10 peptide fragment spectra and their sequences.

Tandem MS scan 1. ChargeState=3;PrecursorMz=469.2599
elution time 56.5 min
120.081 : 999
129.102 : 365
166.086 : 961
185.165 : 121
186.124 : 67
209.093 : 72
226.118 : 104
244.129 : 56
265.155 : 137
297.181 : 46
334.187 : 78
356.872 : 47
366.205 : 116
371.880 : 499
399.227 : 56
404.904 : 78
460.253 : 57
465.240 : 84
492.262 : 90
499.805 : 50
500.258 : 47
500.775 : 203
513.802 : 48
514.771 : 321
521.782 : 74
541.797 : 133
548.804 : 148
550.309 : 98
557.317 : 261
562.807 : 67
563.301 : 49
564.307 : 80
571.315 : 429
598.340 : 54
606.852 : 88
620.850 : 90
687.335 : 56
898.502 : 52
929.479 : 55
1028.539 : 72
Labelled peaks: 166.086 (y1), 265.155 (y2), 244.129 (b2), 687.335 (b6), 929.479 (b8), 465.240 (b8++), 1028.539 (b9), 514.771 (b9++), 571.315 (b10++), 620.850 (b11++), 226.118 (b2-H2O), 562.807 (b10-NH3++), 120.081 (imm. F)
Leading candidate: DKKEGEKNVLVF
Posterior probability: 0.98
Chemical formula: C63H104N16O20; Theoretical neutral mass: 1404.7613 Da

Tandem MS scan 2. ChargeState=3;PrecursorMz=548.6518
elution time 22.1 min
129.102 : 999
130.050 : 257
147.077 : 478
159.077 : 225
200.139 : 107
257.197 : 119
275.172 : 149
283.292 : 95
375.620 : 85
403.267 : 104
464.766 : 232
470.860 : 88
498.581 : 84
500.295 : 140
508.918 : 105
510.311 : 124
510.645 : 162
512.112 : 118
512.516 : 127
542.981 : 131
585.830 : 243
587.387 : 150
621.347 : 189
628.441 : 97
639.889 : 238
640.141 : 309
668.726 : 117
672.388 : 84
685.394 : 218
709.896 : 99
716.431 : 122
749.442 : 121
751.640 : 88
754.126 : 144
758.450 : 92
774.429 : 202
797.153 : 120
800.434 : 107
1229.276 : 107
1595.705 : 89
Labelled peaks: 147.077 (y1), 275.172 (y2), 403.267 (y3), 587.387 (y5), 716.431 (y6), 510.311 (y13+++), 800.434 (b7), 464.766 (b8++), 585.830 (b10++), 621.347 (b11++), 685.394 (b12++), 749.442 (b13++), 130.050 (y1-NH3), 542.981 (p-NH3+++), 510.645 (y13+++ isotope)
Leading candidate: DRLTKGEKELAKKQ
Posterior probability: 0.99
Chemical formula: C70H126N22O23; Theoretical neutral mass: 1642.9366 Da; Protein match: Liprin-alpha-1 isoform X1 (LOC113500255, A0A7E5W8E7); Protein's organism: Trichoplusia ni

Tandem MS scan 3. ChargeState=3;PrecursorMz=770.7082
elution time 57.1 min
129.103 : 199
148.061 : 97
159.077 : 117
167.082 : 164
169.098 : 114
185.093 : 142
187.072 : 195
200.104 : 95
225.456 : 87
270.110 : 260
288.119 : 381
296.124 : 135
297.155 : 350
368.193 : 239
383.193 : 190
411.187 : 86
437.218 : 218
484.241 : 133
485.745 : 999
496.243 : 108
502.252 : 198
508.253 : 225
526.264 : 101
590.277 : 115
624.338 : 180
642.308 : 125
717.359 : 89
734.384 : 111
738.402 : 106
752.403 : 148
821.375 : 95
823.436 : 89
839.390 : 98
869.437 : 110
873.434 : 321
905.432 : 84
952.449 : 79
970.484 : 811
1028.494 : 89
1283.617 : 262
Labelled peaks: 148.061 (y1), 590.277 (y5), 873.434 (y8), 437.218 (y8++), 970.484 (y9), 485.745 (y9++), 1283.617 (y12), 642.308 (y12++), 187.072 (b2), 288.119 (b3), 502.252 (b5), 869.437 (b9), 270.110 (b3-H2O), 383.193 (b4-H2O), 484.241 (b5-H2O), 159.077 (a2), 167.082 (internal PS-H2O), 169.098 (internal PA), 185.093 (internal PS), 200.104 (internal AQ), 297.155 (internal PAQ), 368.193 (internal PAQA), 411.187 (internal PSEP), 496.243 (internal PPSVD), 526.264 (internal PAQASA), 624.338 (internal PPSVDK)
Leading candidate: DATLTPAQASAPSEPPSVDKQAE
Posterior probability: 0.90
Chemical formula: C97H156N26O39; Theoretical neutral mass: 2309.1023 Da; Protein match: AT-rich interactive domain-containing protein 4A isoform X2 (LOC113504862, A0A7E5WQX1); Protein's organism: Trichoplusia ni

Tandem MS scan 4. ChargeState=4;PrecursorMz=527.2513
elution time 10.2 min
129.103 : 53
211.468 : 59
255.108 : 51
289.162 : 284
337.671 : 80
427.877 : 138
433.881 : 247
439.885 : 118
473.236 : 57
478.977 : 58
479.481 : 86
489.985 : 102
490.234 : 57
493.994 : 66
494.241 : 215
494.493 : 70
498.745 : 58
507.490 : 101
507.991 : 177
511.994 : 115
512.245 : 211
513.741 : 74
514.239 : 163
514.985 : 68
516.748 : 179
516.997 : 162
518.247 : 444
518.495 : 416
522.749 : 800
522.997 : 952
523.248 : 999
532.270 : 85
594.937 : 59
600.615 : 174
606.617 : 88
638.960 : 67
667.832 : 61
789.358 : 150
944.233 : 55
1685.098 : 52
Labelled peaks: 289.162 (y2), 337.671 (y5++), 473.236 (y7++), 789.358 (b6), 439.885 (b10+++), 606.617 (b14+++), 512.245 (b4-NH3), 522.749 (p-H2O++++), 522.997 (p-NH3++++), 523.248 (p-NH3++++ isotope)
Leading candidate: DKERMETRDRDRNDNR
Posterior probability: 0.90
Chemical formula: C79H136N34O32S; Theoretical neutral mass: 2104.9781 Da; Protein match: Protein PRRC2C-like (LOC113493000, A0A7E5VE28); Protein's organism: Trichoplusia ni

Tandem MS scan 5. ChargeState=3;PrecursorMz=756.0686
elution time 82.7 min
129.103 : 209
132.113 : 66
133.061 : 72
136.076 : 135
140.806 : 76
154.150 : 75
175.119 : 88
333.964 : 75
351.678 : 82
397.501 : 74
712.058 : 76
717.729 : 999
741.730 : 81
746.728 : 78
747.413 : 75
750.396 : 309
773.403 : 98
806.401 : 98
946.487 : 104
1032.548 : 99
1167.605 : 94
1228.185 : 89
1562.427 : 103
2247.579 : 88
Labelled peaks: 175.119 (y1), 806.401 (y7), 1167.605 (y10), 747.413 (y13++), 717.729 (y18+++), 773.403 (b6), 946.487 (b16++), 351.678 (y6-NH3++), 750.396 (p-NH3+++)
Leading candidate: DLRMKEVARTFISNTESIR
Posterior probability: 0.90
Chemical formula: C96H164N30O31S; Theoretical neutral mass: 2265.1899 Da; Protein match: GATOR2 complex protein WDR24 (LOC113502209, A0A7E5WFI7); Protein's organism: Trichoplusia ni

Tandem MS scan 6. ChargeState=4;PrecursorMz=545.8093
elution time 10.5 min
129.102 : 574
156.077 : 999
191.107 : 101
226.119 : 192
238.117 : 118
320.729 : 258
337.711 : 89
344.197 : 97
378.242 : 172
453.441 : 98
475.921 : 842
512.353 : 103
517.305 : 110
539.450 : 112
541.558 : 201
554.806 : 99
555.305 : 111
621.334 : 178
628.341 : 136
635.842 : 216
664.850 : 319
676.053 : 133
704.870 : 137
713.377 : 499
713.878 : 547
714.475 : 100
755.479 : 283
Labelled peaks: 156.077 (y1), 628.341 (y5), 621.334 (y11++), 664.850 (y12++), 713.377 (y13++), 475.921 (y13+++), 755.479 (b7), 378.242 (b7++), 704.870 (y13-NH3++), 226.119 (b2-H2O), 541.558 (p-NH3++++), 713.878 (y13++ isotope)
Leading candidate: DKKKLAAPSANDKGKSKEKH
Posterior probability: 0.90
Chemical formula: C93H162N30O30; Theoretical neutral mass: 2179.2073 Da; Protein match: RNA-binding protein with serine-rich domain 1-A-like isoform X1 (LOC113498912, A0A7E5W2Y7); Protein's organism: Trichoplusia ni

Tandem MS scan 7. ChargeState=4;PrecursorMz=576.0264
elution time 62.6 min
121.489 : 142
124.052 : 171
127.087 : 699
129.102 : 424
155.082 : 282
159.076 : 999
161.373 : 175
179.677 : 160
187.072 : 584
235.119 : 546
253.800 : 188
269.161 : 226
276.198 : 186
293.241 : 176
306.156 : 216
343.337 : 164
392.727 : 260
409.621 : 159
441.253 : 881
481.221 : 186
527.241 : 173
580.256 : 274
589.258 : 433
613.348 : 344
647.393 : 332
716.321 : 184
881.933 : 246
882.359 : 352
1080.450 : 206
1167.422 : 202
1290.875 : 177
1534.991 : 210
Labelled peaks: 269.161 (y2), 647.393 (y6), 392.727 (y7++), 441.253 (y8++), 881.933 (y16++), 187.072 (b2), 481.221 (b10++), 159.076 (a2), 306.156 (internal PHA), 613.348 (internal PHAPPL)
Leading candidate: DAGPPTPTHSENTDPHAPPLHL
Posterior probability: 0.90
Chemical formula: C100H149N29O34; Theoretical neutral mass: 2300.0822 Da; Protein match: WW domain-containing adapter protein with coiled-coil homolog isoform X1 (LOC113495976, A0A7E5VR94); Protein's organism: Trichoplusia ni

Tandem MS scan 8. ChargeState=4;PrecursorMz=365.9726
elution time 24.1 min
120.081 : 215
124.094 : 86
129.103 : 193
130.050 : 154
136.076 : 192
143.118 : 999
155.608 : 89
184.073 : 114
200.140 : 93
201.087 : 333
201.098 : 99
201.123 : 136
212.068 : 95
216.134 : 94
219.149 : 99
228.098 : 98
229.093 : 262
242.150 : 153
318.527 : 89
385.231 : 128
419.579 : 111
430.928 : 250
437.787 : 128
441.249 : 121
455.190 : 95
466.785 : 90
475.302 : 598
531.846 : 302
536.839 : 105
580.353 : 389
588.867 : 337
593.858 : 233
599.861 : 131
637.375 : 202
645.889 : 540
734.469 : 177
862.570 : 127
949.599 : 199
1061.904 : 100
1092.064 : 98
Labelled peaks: 734.469 (y6), 862.570 (y7), 949.599 (y8), 475.302 (y8++), 531.846 (y9++), 588.867 (y10++), 645.889 (y11++), 430.928 (y11+++), 466.785 (y8-NH3++), 580.353 (y10-NH3++), 637.375 (y11-NH3++), 143.118 (a2), 201.098 (internal NN-CO), 201.123 (internal IS), 216.134 (internal SK), 229.093 (internal NN), 441.249 (internal VNNI), 120.081 (imm. F)
Leading candidate: AVNNISKKRKFVG
Posterior probability: 0.99
Chemical formula: C65H113N21O17; Theoretical neutral mass: 1459.8623 Da

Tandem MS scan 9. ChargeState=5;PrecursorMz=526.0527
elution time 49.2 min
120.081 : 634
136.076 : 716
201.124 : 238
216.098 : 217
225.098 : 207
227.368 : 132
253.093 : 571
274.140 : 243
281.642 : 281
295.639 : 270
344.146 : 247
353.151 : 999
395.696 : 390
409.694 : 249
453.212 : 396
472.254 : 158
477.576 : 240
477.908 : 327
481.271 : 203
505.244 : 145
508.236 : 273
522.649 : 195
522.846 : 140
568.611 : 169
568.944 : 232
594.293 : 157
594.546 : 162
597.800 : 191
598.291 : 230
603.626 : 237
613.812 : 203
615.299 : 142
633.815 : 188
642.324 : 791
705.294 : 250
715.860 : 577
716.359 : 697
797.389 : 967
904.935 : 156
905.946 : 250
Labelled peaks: 274.140 (y3), 613.812 (y11++), 642.324 (y12++), 715.860 (y13++), 477.576 (y13+++), 797.389 (y14++), 904.935 (y16++), 603.626 (y16+++), 253.093 (b2), 453.212 (b4), 295.639 (b5++), 705.294 (b6), 353.151 (b6++), 409.694 (b7++), 633.815 (y12-NH3++), 344.146 (b6-H2O++), 508.236 (b9-H2O++), 225.098 (a2), 522.649 (p-NH3^5), 201.124 (internal VT), 216.098 (internal SQ), 120.081 (imm. F), 136.076 (imm. Y), 477.908 (y13+++ isotope), 522.846 (p-NH3^5 isotope), 716.359 (y13++ isotope)
Leading candidate: DHVTHDISQYFGC[Carbamidomethyl]GRTGRHKPSA
Posterior probability: 0.90
Chemical formula: C111H168N38O35S; Theoretical neutral mass: 2625.2255 Da; Protein match: Golgi-specific brefeldin A-resistance guanine nucleotide exchange factor 1 (LOC113503891, A0A7E5WNB1); Protein's organism: Trichoplusia ni

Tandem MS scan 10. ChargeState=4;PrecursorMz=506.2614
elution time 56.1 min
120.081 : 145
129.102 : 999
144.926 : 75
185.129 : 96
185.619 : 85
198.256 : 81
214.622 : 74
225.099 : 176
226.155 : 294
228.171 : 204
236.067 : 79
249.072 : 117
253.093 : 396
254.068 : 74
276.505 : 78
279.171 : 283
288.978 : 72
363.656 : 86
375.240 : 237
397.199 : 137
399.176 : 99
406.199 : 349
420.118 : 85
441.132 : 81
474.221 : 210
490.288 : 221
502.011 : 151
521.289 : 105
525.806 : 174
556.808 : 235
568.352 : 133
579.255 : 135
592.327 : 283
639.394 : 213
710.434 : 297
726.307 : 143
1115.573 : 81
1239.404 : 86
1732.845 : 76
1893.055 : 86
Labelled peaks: 249.072 (y2), 474.221 (y4), 521.289 (y9++), 556.808 (y10++), 592.327 (y11++), 253.093 (b2), 726.307 (b6), 363.656 (b6++), 579.255 (b5-H2O), 225.099 (a2), 502.011 (p-NH3++++)
Leading candidate: DHSKEEIAAAIRINPKDD
Posterior probability: 0.90
Chemical formula: C85H140N26O31; Theoretical neutral mass: 2021.0178 Da; Protein match: Acyl-CoA Delta(11) desaturase-like (LOC113497645, A0A7E5VXI9); Protein's organism: Trichoplusia ni

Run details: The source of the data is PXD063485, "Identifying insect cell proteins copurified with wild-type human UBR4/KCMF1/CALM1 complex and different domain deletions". Sample from Trichoplusia ni. Human UBR4/KCMF1/CALM1 E4 ubiquitin ligase complexes (wild type and deletions of the KCMF1 ZZ-DZB domain, the UBR4 BS2 domain or the UBR4 UBL domain) were purified from insect cells. LC-MS identified insect proteins that copurify with the complexes, looking for proteins lost on domain deletion. Digests with three proteases were used to map the native N-termini of the copurified proteins. Each run is a combined search result covering several complex variants. Complexes overexpressed in High Five cells, purified by HisTrap and size-exclusion chromatography; in-solution urea denaturation, DTT/IAA, digestion with trypsin, LysC or AspN (semi-specific N-terminal search); Orbitrap Exploris 480. Conditions of this sample: strain: High Five cells; material: purified recombinant human UBR4/KCMF1/CALM1 complex with copurified insect proteins; extract: HisTrap affinity and size-exclusion purification. Digestion was done with Asp-N. The instrument in this experiment was Orbitrap Exploris 480; ions were fragmented by HCD.